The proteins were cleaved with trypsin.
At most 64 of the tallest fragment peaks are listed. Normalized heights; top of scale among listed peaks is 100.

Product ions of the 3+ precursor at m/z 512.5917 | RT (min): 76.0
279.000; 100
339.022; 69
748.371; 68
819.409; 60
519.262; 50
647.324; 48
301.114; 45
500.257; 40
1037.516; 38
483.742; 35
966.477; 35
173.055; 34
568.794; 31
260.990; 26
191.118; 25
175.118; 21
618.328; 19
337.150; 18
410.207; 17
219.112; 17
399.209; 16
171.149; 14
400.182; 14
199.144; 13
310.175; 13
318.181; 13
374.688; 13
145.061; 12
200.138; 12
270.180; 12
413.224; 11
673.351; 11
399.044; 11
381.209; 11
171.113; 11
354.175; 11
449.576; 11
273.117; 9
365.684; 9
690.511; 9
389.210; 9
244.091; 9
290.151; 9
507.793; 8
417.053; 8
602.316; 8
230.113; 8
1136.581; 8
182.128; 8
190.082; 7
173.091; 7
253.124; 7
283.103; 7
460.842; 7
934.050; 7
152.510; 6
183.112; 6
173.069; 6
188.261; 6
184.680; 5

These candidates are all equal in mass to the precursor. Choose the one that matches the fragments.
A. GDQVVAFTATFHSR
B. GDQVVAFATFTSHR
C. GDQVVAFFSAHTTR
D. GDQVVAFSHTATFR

Candidate B: GDQVVAFATFTSHR.

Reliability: very strong
Fragment annotation: 145.06 a(2), 171.11 int VA, 171.15 int VV-CO, 173.06 b(2), 173.09 int AT, 175.12 y(1), 191.12 int AF-CO, 199.14 int VV, 219.11 int AF, 244.09 int DQ, 270.18 int VVA, 273.12 a(3), 283.10 b(3)-H2O, 290.15 int AFA, 301.11 b(3), 318.18 int VAF, 365.68 y(6)-H2O^2+, 374.69 y(6)^2+, 399.21 y(3), 400.18 b(4), 410.21 y(7)^2+, 483.74 y(8)^2+, 500.26 y(4), 519.26 y(9)^2+, 568.79 y(10)^2+, 618.33 y(11)^2+, 647.32 y(5), 673.35 y(12)-H2O^2+, 748.37 y(6), 819.41 y(7), 966.48 y(8), 1037.52 y(9), 1136.58 y(10)